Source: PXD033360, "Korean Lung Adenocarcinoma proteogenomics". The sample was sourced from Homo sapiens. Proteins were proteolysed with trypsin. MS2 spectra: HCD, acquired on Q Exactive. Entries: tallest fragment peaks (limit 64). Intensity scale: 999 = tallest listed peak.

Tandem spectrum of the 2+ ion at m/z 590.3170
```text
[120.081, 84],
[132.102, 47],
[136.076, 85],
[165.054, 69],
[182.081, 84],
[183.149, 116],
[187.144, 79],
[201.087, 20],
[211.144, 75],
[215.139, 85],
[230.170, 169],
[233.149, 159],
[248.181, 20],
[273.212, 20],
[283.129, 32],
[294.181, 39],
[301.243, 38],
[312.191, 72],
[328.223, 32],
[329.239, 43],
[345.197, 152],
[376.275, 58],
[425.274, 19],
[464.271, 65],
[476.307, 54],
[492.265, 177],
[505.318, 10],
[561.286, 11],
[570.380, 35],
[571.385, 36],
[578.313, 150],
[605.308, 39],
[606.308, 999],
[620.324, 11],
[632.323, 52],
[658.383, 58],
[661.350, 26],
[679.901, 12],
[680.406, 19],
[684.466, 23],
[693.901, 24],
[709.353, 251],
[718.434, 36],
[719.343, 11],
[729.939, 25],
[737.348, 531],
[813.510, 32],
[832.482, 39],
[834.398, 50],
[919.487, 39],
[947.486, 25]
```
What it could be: {"[+229.1629]-DFNMPLTI": 0.99}
Formula: C51[13C]4H87N10[15N]O15S; Theoretical neutral mass: 1178.6208 Da; Explained intensity: 75%; Neutral mass: 1178.619 Da; Termini: one end was not made by the enzyme; Residues the ladder does not order: none
Fragment matches: 606.31 [b3]; 737.35 [b4]; 709.35 [a4]; 492.27 [b2]; 230.17 [tag ion]; 233.15 [y2]; 345.20 [b1]; 578.31 [a3]; 183.15 [internal-PL-CO]; 215.14 [y2-H2O]; 120.08 [F immonium]; 211.14 [internal-PL]; 312.19 [internal-PLT]; 464.27 [a2]; 834.40 [b5]; 132.10 [y1]; 294.18 [internal-PLT-H2O]; 919.49 [a6]; 328.22 [y3-H2O]; 947.49 [b6]; 425.27 [y4-H2O]; 719.34 [b4-H2O]